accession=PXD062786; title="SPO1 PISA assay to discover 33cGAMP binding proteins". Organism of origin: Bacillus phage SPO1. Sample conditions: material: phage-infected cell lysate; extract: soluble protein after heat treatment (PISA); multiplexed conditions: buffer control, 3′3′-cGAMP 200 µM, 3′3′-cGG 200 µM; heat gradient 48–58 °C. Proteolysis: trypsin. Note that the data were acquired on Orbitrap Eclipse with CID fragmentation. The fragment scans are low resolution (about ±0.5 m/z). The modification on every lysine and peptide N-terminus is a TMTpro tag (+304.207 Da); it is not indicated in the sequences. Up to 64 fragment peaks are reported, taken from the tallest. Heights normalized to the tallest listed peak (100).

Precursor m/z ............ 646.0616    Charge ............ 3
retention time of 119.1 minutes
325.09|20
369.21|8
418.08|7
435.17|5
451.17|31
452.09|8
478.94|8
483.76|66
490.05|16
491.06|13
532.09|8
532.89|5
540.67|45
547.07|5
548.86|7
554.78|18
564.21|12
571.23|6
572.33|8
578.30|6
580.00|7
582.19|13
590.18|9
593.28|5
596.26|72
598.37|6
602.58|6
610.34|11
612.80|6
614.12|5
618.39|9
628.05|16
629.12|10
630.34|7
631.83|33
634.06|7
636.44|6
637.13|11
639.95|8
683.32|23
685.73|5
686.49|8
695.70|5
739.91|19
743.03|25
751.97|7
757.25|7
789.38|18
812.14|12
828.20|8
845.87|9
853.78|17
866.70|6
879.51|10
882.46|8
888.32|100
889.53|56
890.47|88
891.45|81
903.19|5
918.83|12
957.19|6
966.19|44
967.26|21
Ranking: {"KLEEAGEIVIAR": "90%"}
Mods: only the fixed ones
Chemical formula: C74[13C]14H152N18[15N]4O25
Calculated mass: 1935.1650 Da
Matched intensity: 8%
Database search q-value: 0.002
Neutral mass: 1935.163 Da
Order not fixed by the main ion series: K1-E4, A5-I8, A11-R12
Identified fragments: b4(2+) at 554.78, b7(2+) or y6-NH3 at 683.32, b8(2+) at 739.91, b9(2+) at 789.38, b10(2+) at 845.87